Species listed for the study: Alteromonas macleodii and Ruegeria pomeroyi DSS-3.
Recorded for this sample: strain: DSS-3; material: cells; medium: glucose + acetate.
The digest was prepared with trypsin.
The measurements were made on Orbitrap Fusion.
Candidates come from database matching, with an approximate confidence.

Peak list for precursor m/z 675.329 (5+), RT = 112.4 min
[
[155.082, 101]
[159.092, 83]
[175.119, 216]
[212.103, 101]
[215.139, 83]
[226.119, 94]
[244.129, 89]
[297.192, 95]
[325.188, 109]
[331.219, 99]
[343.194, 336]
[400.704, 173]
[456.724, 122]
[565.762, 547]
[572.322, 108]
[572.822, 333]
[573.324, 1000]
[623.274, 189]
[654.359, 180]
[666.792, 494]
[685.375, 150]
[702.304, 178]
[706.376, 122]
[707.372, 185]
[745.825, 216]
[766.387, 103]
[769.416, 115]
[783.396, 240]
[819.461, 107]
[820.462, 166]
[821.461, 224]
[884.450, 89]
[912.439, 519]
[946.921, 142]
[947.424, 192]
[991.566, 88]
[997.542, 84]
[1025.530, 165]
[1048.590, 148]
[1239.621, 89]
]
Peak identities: 175.119 -> y1, 331.219 -> y2, 685.375 -> y6, 343.194 -> y6^2+, 400.704 -> y7^2+, 565.762 -> y11^2+, 623.274 -> y12^2+, 666.792 -> y13^2+, 702.304 -> y14^2+, 745.825 -> y15^2+, 946.921 -> y19^2+, 654.359 -> b6, 783.396 -> b7, 912.439 -> b8, 456.724 -> b8^2+, 1025.530 -> b9, 1239.621 -> b11, 769.416 -> b14^2+, 212.103 -> b4-17^2+, 884.450 -> a8, 155.082 -> int(GP), 215.139 -> int(TL), 226.119 -> int(AGP), 244.129 -> int(DK), 947.424 -> y19^2+ iso1
Proposed sequence: GERPTLEEIVDKIGPFTSASDGTGDDAGPERR
How sure: 0.99
Formula: C141H226N42O54
Intensity explained: 62%
Bonds covered: 16 of 31
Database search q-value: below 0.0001
Species: Ruegeria pomeroyi
Neutral mass: 3371.609 Da
Order not shown by the fragments: G1-L6, V10-D11, K12-I13, P15-T17, G22-D25, A27-E30